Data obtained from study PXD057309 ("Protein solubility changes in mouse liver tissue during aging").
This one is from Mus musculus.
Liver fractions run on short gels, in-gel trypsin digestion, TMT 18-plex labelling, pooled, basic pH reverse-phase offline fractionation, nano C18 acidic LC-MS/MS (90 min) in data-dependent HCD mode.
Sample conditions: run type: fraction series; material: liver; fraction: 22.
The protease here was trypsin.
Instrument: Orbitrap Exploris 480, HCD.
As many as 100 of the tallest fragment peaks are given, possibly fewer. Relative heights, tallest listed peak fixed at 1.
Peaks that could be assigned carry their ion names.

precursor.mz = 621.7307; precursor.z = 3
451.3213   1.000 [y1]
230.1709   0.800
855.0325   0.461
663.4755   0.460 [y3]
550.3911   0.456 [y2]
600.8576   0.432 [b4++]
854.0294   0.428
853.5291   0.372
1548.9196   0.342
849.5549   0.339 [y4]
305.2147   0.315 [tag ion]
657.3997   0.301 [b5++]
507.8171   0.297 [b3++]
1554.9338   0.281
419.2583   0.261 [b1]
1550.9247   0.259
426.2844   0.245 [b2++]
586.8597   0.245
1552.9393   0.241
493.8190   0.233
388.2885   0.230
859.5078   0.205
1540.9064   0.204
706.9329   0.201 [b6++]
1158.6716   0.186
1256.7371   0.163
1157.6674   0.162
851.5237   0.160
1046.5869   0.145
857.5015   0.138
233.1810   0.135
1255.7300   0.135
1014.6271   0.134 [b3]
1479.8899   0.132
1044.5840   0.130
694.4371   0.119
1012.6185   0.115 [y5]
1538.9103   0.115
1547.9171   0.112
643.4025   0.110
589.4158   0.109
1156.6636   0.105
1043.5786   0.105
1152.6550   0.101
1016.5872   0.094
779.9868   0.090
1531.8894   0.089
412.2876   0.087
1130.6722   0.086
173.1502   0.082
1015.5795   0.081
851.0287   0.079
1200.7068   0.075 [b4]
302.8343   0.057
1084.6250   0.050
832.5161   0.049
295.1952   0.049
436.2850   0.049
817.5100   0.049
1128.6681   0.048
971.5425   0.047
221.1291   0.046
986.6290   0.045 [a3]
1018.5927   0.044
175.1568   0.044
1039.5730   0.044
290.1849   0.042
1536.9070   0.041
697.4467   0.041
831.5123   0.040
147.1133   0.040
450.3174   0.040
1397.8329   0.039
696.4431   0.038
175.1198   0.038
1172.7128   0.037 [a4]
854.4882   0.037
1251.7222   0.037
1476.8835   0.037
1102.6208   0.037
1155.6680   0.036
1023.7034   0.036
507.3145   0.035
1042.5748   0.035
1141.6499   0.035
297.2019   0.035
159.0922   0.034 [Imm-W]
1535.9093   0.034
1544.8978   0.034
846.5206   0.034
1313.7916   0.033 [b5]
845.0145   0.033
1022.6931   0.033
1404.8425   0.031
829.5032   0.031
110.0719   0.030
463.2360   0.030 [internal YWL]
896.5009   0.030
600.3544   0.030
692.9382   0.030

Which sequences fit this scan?
[TMTpro]-NK[TMTpro]YWLVK[TMTpro]
Probability correct: 0.99

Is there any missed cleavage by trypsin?
After K2; 1 in total.

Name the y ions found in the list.
y1, y2, y3, y4 and y5.

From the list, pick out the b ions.
b1, b2, b3, b4, b5 and b6.

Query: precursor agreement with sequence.
Referenced to the computed m/z of 621.7273, the error is +5.5 ppm.